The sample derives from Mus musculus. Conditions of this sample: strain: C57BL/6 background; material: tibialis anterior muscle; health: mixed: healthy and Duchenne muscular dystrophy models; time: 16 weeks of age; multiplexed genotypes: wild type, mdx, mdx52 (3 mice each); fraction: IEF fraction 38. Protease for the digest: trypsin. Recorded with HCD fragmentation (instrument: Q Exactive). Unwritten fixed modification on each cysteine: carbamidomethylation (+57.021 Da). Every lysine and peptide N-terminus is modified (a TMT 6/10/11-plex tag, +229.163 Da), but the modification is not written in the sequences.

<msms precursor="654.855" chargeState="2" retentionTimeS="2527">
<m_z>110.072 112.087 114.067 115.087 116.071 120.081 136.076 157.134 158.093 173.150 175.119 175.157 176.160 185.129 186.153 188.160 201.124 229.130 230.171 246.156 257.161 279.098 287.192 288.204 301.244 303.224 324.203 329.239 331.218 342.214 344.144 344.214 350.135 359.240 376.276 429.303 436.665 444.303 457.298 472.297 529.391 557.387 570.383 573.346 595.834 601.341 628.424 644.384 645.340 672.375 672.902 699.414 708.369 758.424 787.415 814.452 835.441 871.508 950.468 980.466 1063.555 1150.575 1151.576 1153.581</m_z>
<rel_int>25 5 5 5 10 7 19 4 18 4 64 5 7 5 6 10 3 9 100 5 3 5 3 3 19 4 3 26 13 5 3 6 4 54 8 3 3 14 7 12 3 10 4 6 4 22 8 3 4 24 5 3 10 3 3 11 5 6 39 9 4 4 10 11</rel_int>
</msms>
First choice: VE[Methyl]EAYDLAR [probable]
PTMs: methylation on E2; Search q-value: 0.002; Measured neutral mass: 1307.695 Da; Order not shown by the fragments: none
Explained peaks:
112.087: immonium R-NH3
136.076: immonium Y
157.134: int(LA-CO)
158.093: y1-NH3
175.119: y1
185.129: int(LA)
229.130: y2-NH3
230.171: cleaved tag
246.156: y2
279.098: int(YD)
301.244: a1
329.239: b1
342.214: y3-NH3
344.144: int(E[Methyl]EA)
350.135: int(AYD)
359.240: y3
444.303: a2
472.297: b2
573.346: a3
601.341: b3
644.384: a4
672.375: b4
708.369: y6
835.441: b5
950.468: b6
980.466: y8
1063.555: b7